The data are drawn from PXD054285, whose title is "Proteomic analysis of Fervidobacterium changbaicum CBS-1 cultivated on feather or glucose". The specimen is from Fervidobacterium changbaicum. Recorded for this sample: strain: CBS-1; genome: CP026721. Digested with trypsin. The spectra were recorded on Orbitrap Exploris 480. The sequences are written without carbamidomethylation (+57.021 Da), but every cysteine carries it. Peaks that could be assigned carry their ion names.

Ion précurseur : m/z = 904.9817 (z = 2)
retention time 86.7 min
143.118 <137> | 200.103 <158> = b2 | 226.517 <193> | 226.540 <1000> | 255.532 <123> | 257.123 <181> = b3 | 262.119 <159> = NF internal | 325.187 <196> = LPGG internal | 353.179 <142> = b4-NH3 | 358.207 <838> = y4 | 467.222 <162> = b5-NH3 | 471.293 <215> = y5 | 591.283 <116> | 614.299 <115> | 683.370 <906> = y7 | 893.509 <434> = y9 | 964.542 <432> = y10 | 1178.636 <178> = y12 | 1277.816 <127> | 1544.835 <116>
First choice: QAGINFDVAPIPDLPGGK
Posterior probability: 0.90
Runners-up: none found
Monoisotopic mass: 1807.9468 Da | Matched intensity: 68% | From protein: Maltose ABC transporter substrate-binding protein (CBS1_02385, A0ABX5QQG3) | Taxon: Fervidobacterium changbaicum | Observed mass: 1807.949 Da